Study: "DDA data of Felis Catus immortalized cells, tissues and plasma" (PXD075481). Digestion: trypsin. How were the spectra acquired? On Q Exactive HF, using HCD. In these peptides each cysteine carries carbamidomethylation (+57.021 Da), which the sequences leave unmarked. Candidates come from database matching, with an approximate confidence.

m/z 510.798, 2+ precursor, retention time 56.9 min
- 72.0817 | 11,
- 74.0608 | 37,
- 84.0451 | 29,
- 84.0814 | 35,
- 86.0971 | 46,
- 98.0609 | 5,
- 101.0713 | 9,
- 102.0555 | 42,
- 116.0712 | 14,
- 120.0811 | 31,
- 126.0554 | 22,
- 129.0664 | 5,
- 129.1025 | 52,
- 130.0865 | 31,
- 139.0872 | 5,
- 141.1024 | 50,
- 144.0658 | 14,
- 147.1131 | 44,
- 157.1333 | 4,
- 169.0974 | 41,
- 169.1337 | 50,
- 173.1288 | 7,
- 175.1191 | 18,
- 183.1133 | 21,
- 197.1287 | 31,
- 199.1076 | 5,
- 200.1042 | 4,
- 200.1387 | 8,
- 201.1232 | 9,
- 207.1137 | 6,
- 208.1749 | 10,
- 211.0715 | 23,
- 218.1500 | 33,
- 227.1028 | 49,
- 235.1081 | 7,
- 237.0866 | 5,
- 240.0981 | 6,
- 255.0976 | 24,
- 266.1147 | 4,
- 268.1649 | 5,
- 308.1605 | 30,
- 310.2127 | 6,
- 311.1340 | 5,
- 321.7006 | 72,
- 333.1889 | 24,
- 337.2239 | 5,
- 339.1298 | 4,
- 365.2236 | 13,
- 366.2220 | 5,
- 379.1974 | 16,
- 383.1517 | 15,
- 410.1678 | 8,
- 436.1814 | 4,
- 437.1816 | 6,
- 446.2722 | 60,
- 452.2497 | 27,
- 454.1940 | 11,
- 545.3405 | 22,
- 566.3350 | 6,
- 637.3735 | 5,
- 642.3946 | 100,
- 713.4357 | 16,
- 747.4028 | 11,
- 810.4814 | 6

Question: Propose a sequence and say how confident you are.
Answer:
1) [Gln->pyro-Glu]-QVPAPVISAR, 99%

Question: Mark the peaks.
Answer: 72.0817 is immonium V; 84.0451 is a1; 86.0971 is immonium L/I; 101.0713 is immonium Q; 175.1191 is y1; 183.1133 is a2; 268.1649 is int(VPA); 308.1605 is b3; 310.2127 is int(PVI); 321.7006 is y6 2+; 333.1889 is y3; 379.1974 is b4; 446.2722 is y4; 545.3405 is y5; 642.3946 is y6; 713.4357 is y7; 810.4814 is y8

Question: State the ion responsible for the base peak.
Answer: m/z 642.3946 is labelled y6, which refers to the last 6 residues (PVISAR), charge 1+.

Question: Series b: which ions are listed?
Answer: b3 and b4.

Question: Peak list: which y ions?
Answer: y1, y3, y4, y5, y6, y7 and y8.